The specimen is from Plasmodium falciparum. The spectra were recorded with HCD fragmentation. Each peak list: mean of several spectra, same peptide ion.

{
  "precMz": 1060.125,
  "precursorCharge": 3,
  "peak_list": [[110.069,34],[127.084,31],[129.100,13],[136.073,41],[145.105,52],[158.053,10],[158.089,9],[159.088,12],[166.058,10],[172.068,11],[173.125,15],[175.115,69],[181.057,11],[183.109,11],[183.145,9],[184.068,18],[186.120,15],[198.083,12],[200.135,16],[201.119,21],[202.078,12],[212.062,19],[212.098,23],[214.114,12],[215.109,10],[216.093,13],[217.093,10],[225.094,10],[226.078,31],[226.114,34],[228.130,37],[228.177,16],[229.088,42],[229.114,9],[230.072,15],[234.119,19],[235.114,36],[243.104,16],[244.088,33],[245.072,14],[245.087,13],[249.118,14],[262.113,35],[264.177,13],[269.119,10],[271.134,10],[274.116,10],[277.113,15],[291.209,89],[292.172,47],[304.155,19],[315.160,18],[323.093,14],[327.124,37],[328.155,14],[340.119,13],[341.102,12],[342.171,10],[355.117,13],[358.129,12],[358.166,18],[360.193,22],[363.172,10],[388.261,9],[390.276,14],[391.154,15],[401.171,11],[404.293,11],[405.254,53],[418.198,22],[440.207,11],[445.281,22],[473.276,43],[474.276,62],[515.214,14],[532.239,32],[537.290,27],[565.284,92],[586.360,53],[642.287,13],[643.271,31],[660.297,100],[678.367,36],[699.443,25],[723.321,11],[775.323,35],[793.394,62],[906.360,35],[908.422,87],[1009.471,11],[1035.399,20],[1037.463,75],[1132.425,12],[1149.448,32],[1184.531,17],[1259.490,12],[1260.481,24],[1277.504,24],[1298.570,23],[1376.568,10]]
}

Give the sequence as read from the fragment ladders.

The precursor is at m/z 1060.125, its charge is 3+, and its neutral mass is 3177.353 Da.

The y series goes from the C-terminus, and its starting value is water plus a proton (19.018):
y1 175.115: +156.097 = R
y2 304.155: +129.040 = E
y3 418.198: +114.043 = N
y4 532.239: +114.041 = N
y5 660.297: +128.058 = Q
y6 775.323: +115.026 = D
y7 906.360: +131.037 = M
y8 1035.399: +129.039 = E
y9 1149.448: +114.049 = N
y10 1277.504: +128.056 = Q
y11 1376.568: +99.064 = V
From the last y ion to the whole peptide (MH+): 1801.79 = a gap, left open

b ladder, read from the N-terminal end, beginning with a proton (1.007):
b1 292.172: +291.165 = F with the terminal +144.10
b2 405.254: +113.082 = L/I
b 565.284: +160.030 = a mass that would fit C + G
b 678.367: +113.083 = L/I
b 793.394: +115.027 = D
b 908.422: +115.028 = D
b 1037.463: +129.041 = E
b 1184.531: +147.068 = F
b 1298.570: +114.039 = N

b 1298.570 plus y 1376.568 differs from the neutral mass plus two protons by 504.23 = a gap, left open

Together the steps give [iTRAQ4plex]-FL{160.030}LDDEFN{504.23}VQNEMDQNNER, with each open stretch written as its mass. Any L could be I.

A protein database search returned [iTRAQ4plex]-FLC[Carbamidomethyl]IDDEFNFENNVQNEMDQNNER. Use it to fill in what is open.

- C[Carbamidomethyl]: calculated 160.031, observed 160.030
- FENN: calculated 504.197, observed 504.23
Peptide mass: 3177.353 Da (calculated).

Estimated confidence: secure, 99%
Annotated peaks:
145.105 → tag ion
158.089 → y1-NH3
175.115 → y1
186.120 → int. NV-CO
200.135 → int. VQ-CO
201.119 → int. ID-CO
214.114 → int. NV
215.109 → int. QN-CO
216.093 → int. EN-CO
226.078 → int. EN-H2O
228.130 → int. VQ
229.088 → int. NN
229.114 → int. ID
234.119 → int. FN-CO
243.104 → int. QN
244.088 → int. EN
245.072 → int. DE
245.087 → int. EN isotope
249.118 → int. EF-CO
262.113 → int. FN
264.177 → a1
274.116 → int. LC[Carbamidomethyl]
277.113 → int. EF
292.172 → b1
304.155 → y2
328.155 → int. NNV
340.119 → int. ENN-H2O
342.171 → int. NVQ
358.129 → int. ENN
391.154 → int. EFN
401.171 → y3-NH3
405.254 → b2
418.198 → y3
515.214 → y4-NH3
532.239 → y4
537.290 → a3
565.284 → b3
642.287 → y5-H2O
643.271 → y5-NH3
660.297 → y5
678.367 → b4
775.323 → y6
793.394 → b5
906.360 → y7
908.422 → b6
1009.471 → a7
1035.399 → y8
1037.463 → b7
1132.425 → y9-NH3
1149.448 → y9
1184.531 → b8
1259.490 → y10-H2O
1260.481 → y10-NH3
1277.504 → y10
1298.570 → b9
1376.568 → y11